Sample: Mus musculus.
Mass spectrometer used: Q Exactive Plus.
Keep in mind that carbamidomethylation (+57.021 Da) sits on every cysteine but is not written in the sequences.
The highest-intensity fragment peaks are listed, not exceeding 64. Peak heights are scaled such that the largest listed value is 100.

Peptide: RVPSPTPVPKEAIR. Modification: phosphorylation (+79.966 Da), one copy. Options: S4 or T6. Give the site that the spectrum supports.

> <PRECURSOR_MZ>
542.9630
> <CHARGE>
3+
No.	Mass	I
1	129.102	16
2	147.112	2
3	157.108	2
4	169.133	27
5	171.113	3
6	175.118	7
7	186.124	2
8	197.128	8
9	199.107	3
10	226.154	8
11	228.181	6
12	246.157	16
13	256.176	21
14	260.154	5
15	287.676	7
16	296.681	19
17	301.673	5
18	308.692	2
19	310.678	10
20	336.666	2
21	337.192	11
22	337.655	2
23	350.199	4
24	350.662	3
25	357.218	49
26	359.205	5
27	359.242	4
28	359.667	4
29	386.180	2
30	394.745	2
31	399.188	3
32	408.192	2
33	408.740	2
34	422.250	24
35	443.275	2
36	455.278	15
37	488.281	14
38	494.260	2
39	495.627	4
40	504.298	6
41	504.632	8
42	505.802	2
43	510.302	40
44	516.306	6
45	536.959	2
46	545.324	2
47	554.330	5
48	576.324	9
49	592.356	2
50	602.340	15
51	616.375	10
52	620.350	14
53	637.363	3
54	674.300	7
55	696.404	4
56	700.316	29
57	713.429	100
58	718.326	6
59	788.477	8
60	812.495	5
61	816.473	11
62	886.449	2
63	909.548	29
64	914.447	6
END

Answer: S4 (RVPS[+79.9663]PTPVPKEAIR). Agreement with y(9)^2 at 505.802 and y(10)^2 at 554.330 is found for S4 but not for T6.

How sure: secure
Explained peaks: 157.108 -> y(1)-18 | 169.133 -> VP-28 internal | 171.113 -> PT-28 internal | 175.118 -> y(1) | 197.128 -> VP internal | 199.107 -> PT internal | 226.154 -> PK internal | 228.181 -> a(2) | 256.176 -> b(2) | 260.154 -> b(5)-98^2 | 308.692 -> y(5)^2 | 310.678 -> b(6)-98^2 | 350.662 -> b(6)-18^2 | 357.218 -> y(6)^2 | 359.205 -> b(7)-98^2 | 359.242 -> y(3) | 359.667 -> b(6)^2 | 399.188 -> b(7)-18^2 | 408.192 -> b(7)^2 | 408.740 -> b(8)-98^2 | 422.250 -> b(4)-98 | 455.278 -> y(8)^2 | 488.281 -> y(4) | 505.802 -> y(9)^2 | 510.302 -> p-98^3 | 536.959 -> p-18^3 | 545.324 -> y(10)-18^2 | 554.330 -> y(10)^2 | 616.375 -> y(5) | 620.350 -> b(6)-98 | 637.363 -> y(12)-98^2 | 696.404 -> y(6)-17 | 700.316 -> b(6)-18 | 713.429 -> y(6) | 718.326 -> b(6) | 812.495 -> y(7) | 816.473 -> b(8)-98 | 886.449 -> a(8) | 909.548 -> y(8) | 914.447 -> b(8)